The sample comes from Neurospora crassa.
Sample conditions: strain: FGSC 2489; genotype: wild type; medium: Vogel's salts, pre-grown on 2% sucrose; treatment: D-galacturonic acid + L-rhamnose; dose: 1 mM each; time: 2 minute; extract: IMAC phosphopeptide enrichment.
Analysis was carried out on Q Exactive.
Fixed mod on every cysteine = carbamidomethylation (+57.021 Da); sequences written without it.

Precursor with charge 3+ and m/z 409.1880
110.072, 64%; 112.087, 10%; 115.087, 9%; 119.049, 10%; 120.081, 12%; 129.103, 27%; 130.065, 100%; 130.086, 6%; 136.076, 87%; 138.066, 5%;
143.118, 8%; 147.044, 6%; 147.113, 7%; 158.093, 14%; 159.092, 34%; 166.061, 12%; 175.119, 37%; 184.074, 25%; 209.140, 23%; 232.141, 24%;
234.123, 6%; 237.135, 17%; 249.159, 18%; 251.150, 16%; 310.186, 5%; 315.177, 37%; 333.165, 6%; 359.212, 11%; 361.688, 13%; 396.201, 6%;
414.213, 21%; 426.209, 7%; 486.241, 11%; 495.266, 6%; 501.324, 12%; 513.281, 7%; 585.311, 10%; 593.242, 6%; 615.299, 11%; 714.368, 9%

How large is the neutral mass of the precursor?
First m/z − 1.00728, then × 3: 1224.542 Da.

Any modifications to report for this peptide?
Yes. Modification list: phosphorylation on T7.

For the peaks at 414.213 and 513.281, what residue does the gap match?
Observed difference: 99.068. Matching residue: valine (V). Residue mass: 99.068.

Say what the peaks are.
175.119 y1 +R, 232.141 y2 +G, 414.213 b3 +YIH, 513.281 b4 +V, 158.093 y1-NH3, 315.177 y3-H3PO4, 615.299 y5-H3PO4, 714.368 y6-H3PO4, 426.209 y7-H3PO4²⁺, 396.201 b3-H2O, 495.266 b4-H2O, 249.159 a2, 209.140 internal HV-CO, 237.135 internal HV, 251.150 internal IH, 110.072 imm(H), 112.087 imm(R-NH3), 136.076 imm(Y), 159.092 imm(W)

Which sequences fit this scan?
YIHVNWT(ph)GR
Confidence: 99%
Other possibilities: none

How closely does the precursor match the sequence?
The calculated m/z comes out at 409.1886, for an error of -1.6 ppm.

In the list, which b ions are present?
b3 and b4.